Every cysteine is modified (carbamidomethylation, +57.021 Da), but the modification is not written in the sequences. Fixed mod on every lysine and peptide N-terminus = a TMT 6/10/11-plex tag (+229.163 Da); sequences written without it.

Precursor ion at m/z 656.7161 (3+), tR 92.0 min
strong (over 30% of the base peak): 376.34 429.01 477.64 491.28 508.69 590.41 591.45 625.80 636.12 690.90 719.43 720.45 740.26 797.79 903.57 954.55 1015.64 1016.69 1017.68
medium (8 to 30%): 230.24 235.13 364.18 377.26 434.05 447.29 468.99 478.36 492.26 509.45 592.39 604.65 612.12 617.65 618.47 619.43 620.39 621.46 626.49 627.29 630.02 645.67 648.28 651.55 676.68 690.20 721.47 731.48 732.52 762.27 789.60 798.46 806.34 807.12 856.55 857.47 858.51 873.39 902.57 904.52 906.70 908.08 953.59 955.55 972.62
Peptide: QLFIGNLPHEVDK
Confidence: 0.99
PTMs: only the fixed ones
Molecular formula: C85[13C]8H148N20[15N]2O24
Monoisotopic mass: 1967.1246 Da
Matched intensity: 36%
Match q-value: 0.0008
Organism: Homo sapiens
Cleavage: one end was not made by the enzyme
Order not fixed by the main ion series: Q1-F3, G5-N6
Ion assignments: y1 = 376.34, y1 M+1 = 377.26, y5^2 = 429.01, y6^2 = 477.64, y2 = 491.28, y2 M+1 = 492.26, b7^2 = 508.69, y3 = 590.41, b3 = 618.47, b9^2 = 625.80, b10^2 = 690.20, y4 = 719.43, b4 = 731.48, y5 = 856.55, b6 = 902.57, y6 = 953.59, b7 = 1015.64

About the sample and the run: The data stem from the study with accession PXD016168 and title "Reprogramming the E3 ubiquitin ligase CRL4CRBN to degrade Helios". In terms of species, the sample is from Homo sapiens. Sample conditions: run type: fraction series; strain: Jurkat; material: cells; health: T-cell acute lymphoblastic leukemia cell line; time: 4 hours; tmt channels: vehicle (DMSO) x3, ALV1 1 µM, ALV2 1 µM; fraction: 23. Protease: trypsin. For these measurements the instrument was Orbitrap Fusion Lumos and fragmentation was done by CID. Fragment masses are of low resolution, good to about 0.5 m/z.